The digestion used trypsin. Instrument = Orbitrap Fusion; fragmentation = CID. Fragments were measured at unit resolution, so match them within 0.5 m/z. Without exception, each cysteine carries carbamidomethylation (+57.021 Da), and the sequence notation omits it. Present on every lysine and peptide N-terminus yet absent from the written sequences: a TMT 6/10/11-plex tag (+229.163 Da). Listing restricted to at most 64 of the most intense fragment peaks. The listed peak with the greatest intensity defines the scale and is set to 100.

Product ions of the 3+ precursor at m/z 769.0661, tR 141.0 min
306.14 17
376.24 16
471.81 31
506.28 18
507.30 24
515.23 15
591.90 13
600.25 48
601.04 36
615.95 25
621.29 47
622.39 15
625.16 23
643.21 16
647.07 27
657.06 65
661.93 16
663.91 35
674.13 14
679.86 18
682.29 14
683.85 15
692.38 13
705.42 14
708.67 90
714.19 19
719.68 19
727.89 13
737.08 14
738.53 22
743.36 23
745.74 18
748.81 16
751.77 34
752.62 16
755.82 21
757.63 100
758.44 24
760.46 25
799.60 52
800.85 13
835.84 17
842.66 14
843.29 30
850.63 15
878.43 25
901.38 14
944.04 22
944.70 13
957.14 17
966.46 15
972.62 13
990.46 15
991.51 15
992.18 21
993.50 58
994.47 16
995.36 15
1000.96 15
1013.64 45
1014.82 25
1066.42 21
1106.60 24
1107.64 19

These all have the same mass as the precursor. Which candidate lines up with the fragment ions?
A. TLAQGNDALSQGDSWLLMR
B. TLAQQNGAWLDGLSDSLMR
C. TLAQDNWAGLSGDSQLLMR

B, that is, TLAQQNGAWLDGLSDSLMR. Counting the matched b and y ions gives 4 for A, 12 for B and 4 for C.

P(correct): 0.99
Identified fragments: {"657.06": "b10++", "993.50": "y9", "799.60": "b13++", "600.25": "b9++", "621.29": "y5", "1013.64": "b8", "471.81": "b7++", "647.07": "y11++", "1014.82": "b8 isotope", "878.43": "y8", "1106.60": "y10", "944.04": "b16++", "1107.64": "y10 isotope", "506.28": "y4", "306.14": "y2", "994.47": "y9 isotope", "622.39": "y5 isotope", "682.29": "y12++"}